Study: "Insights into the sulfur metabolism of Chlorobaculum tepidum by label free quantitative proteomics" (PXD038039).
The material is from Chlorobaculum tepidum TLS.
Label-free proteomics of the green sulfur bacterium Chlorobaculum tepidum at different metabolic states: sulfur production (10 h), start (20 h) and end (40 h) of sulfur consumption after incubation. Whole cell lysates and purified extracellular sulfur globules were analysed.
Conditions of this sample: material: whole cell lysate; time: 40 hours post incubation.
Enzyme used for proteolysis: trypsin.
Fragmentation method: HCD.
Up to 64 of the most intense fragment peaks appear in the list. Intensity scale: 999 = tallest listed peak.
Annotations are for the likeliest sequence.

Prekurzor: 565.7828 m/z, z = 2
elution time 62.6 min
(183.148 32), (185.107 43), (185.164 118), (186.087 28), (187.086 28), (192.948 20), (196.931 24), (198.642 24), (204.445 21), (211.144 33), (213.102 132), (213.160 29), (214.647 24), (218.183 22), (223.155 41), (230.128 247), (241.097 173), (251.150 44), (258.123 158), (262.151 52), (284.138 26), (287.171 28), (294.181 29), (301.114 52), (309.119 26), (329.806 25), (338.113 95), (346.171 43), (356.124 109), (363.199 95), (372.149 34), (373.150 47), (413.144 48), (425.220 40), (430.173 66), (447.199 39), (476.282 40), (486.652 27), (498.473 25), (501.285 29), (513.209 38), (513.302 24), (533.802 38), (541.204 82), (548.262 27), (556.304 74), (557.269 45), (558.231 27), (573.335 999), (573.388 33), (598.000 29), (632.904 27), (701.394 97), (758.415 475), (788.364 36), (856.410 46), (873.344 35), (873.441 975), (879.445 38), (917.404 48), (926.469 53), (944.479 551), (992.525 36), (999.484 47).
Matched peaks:
y2 262.151
y3 363.199
y4 476.282
y5 573.335
y5^2+ 287.171
y6 701.394
y7 758.415
y8 873.441
y9 944.479
b2 258.123
b3 373.150
b4 430.173
b5 558.231
y3-NH3 346.171
y5-NH3 556.304
y8-NH3 856.410
y9-H2O 926.469
b5-NH3 541.204
a2 230.128
p-NH3^2+ 557.269
internal PI-CO 183.148
internal GQ 186.087
internal PI 211.144
internal DGQ 301.114
internal ADGQ 372.149
First choice: WADGQPITSR
Assignment confidence: high, 99%
Chemical formula: C49H75N15O16
Calculated mass: 1129.5516 Da
Explained intensity: 72%
Cleavages seen: 8 of 9
Protein: Peptide ABC transporter, periplasmic peptide-binding protein (CT1632, Q8KBZ8)
Organism: Chlorobaculum tepidum
Observed mass: 1129.551 Da